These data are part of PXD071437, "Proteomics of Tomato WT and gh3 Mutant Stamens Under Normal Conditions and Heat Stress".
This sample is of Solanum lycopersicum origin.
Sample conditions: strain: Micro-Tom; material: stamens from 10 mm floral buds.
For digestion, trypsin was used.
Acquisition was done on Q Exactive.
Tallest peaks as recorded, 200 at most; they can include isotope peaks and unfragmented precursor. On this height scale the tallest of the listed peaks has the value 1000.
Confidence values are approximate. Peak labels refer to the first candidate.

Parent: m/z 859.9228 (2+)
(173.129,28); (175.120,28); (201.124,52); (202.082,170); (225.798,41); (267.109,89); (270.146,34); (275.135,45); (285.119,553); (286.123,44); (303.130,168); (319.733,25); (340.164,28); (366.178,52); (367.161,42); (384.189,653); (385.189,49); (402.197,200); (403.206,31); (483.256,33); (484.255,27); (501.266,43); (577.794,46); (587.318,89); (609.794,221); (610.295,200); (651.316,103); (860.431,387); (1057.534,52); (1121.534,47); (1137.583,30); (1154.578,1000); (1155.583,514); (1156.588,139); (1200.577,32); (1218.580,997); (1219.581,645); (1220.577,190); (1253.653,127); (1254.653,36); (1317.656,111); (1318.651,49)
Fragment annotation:
175.120,y1
651.316,y5
1121.534,y11
1218.580,y12
609.794,y12++
1317.656,y13
202.082,b2
303.130,b3
402.197,b4
501.266,b5
587.318,y5-CH4SO
1057.534,y11-CH4SO
1154.578,y12-CH4SO
1200.577,y12-H2O
577.794,y12-CH4SO++
1253.653,y13-CH4SO
285.119,b3-H2O
384.189,b4-H2O
483.256,b5-H2O
275.135,a3
173.129,internal-TV-CO
201.124,internal-TV
340.164,internal-PGGGA
286.123,b3-H2O M+1
385.189,b4-H2O M+1
610.295,y12++ M+1
1155.583,y12-CH4SO M+1
1156.588,y12-CH4SO M+2
1219.581,y12 M+1
1220.577,y12 M+2
1254.653,y13-CH4SO M+1
1318.651,y13 M+1
Peptide call: NSTVVPGGGAIDM[+15.9949]EISR
Match confidence: 90%
Modified residues: oxidation on M13 | Elemental formula: C70H119N21O27S | Precursor mass error: +0.3 ppm | Protein: T-complex protein 1 subunit eta (LOC101247034, A0A3Q7GYZ2) | Organism: Solanum lycopersicum